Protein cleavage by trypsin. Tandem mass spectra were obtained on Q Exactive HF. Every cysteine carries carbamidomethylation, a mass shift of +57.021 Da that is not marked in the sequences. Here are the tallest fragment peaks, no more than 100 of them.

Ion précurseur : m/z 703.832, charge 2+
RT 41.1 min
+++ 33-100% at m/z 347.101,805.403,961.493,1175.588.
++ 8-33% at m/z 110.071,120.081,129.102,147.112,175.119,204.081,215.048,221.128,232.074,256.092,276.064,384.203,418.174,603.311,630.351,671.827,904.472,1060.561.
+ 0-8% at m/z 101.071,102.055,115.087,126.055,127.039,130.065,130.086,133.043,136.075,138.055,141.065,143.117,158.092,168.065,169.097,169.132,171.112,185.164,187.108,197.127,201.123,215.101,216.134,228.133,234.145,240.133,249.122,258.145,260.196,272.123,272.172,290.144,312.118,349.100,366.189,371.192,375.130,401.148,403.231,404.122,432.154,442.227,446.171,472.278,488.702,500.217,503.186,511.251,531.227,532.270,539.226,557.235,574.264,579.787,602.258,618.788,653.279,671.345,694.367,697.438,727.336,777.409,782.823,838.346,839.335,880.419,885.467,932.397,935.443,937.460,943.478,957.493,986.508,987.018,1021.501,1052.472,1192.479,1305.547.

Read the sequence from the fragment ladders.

The precursor appears at m/z 703.832 with charge 2+; its neutral mass is 1405.649 Da.

Starting from water plus a proton (19.018), the y series reads from the C-terminus:
y1 175.119: +156.101 = R
y2 290.144: +115.025 = D
y3 403.231: +113.087 = L/I
y4 532.270: +129.039 = E
y5 603.311: +71.041 = A
y7 805.403: +202.092 = a gap, perhaps A + M, or T + T
y8 904.472: +99.069 = V
y9 961.493: +57.021 = G
y10 1060.561: +99.068 = V
y11 1175.588: +115.027 = D
How far from the last y ion to MH+? 231.07 = a gap, perhaps A + C(+57.02)

b series, N-terminal residue first, counted from a proton (1.007):
b2 232.074: +231.067 = a gap, perhaps A + C(+57.02)
b3 347.101: +115.027 = D
b4 446.171: +99.070 = V
b5 503.186: +57.015 = G
b6 602.258: +99.072 = V

These steps get as far as [231.067 Da]DVGV[202.092 Da]AELDR, leaving the gaps open. Leu and Ile weigh the same, so both are written L.

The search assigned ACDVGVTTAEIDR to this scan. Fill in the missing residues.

The gap of 231.067 is AC(cam), calculated 231.068.
The gap of 202.092 is TT, calculated 202.095.
Its calculated mass is 1405.651 Da, and the precursor gives 1405.649.

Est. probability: 99%
Peak identities: 961.493 (y9); 347.101 (b3); 805.403 (y7); 1175.588 (y11); 232.074 (b2); 175.119 (y1); 1060.561 (y10); 904.472 (y8); 276.064 (internal CD); 204.081 (a2); 418.174 (a4); 603.311 (y5); 503.186 (b5); 446.171 (b4); 602.258 (b6); 375.130 (internal CDV); 403.231 (y3); 187.108 (internal DV-CO); 574.264 (a6); 133.043 (imm. C(cam)); 532.270 (y4); 290.144 (y2); 943.478 (y9-H2O); 371.192 (internal DVGV); 201.123 (internal VT); 102.055 (imm. E); 272.123 (internal DVG); 579.787 (y11-NH3++); 215.101 (internal DV); 240.133 (internal GVT-H2O); 258.145 (internal GVT); 432.154 (internal CDVG); 158.092 (y1-NH3)